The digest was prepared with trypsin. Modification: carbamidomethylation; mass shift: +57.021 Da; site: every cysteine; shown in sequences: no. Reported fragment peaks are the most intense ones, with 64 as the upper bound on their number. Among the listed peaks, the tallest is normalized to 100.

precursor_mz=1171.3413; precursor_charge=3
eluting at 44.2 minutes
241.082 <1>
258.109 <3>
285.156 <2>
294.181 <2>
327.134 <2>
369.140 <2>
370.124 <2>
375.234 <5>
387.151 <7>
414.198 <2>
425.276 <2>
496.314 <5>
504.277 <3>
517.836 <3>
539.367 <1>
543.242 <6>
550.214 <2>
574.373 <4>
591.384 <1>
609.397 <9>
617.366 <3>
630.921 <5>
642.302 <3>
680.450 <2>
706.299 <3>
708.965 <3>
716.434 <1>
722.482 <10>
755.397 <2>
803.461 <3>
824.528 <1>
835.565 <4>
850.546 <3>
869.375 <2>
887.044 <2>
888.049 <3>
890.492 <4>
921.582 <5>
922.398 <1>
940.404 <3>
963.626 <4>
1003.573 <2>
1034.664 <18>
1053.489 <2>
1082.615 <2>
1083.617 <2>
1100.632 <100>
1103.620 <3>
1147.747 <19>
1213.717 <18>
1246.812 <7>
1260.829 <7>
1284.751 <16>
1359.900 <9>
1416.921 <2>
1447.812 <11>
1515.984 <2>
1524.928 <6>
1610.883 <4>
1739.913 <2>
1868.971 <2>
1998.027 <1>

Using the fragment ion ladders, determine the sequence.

With m/z 1171.3413 and charge 3+, the precursor has a neutral mass of 3511.002 Da.

y ions in order from the C-terminus, measured from water plus a proton (19.018):
y 375.234: +356.216 = a gap (residues unknown)
y 504.277: +129.043 = E
y 617.366: +113.089 = L/I
y 716.434: +99.068 = V
y 803.461: +87.027 = S
y 890.492: +87.031 = S
y 1003.573: +113.081 = L/I
y 1100.632: +97.059 = P
y 1213.717: +113.085 = L/I
y 1284.751: +71.034 = A
y 1447.812: +163.061 = Y
y 1610.883: +163.071 = Y
y 1739.913: +129.030 = E
y 1868.971: +129.058 = E
Gap between the last y ion and the whole peptide (MH+): 1643.04 = a gap (residues unknown)

Beginning at a proton (1.007), read the b ions from the N-terminus:
b 425.276: +424.269 = a gap (residues unknown)
b 609.397: +184.121 = possibly A + L/I
b 722.482: +113.085 = L/I
b 835.565: +113.083 = L/I
b 963.626: +128.061 = Q
b 1034.664: +71.038 = A
b 1147.747: +113.083 = L/I
b 1260.829: +113.082 = L/I
b 1359.900: +99.071 = V
b 1416.921: +57.021 = G
b 1515.984: +99.063 = V

From b 1515.984, y 1868.971 and the neutral mass: 128.06 = Q

From these steps alone: <424.269><184.121>LLQALLVGVQEEYYALPLSSVLE<356.216>. L is written for L/I.

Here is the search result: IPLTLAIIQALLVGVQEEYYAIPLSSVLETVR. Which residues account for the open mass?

The gap of 424.269 is IPLT, calculated 424.269.
The gap of 184.121 is LA, calculated 184.121.
The gap of 356.216 is TVR, calculated 356.217.
Total: 3510.995 Da calculated, 3511.002 Da from the precursor.

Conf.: high
Fragment ions: y3 (375.234) | y4 (504.277) | y5 (617.366) | y6 (716.434) | y7 (803.461) | y8 (890.492) | y9 (1003.573) | y10 (1100.632) | y11 (1213.717) | y12 (1284.751) | y13 (1447.812) | y14 (1610.883) | y15 (1739.913) | y16 (1868.971) | b4 (425.276) | b6 (609.397) | b7 (722.482) | b8 (835.565) | b9 (963.626) | b10 (1034.664) | b11 (1147.747) | b12 (1260.829) | b13 (1359.900) | b14 (1416.921) | b15 (1515.984) | y10-H2O (1082.615) | y10-NH3 (1083.617) | b6-H2O (591.384) | internal-QE (258.109) | internal-GVQ (285.156) | internal-YY (327.134) | internal-QEE-H2O (369.140) | internal-QEE (387.151) | internal-GVQE (414.198) | internal-PLTLA (496.314) | internal-QEEY (550.214)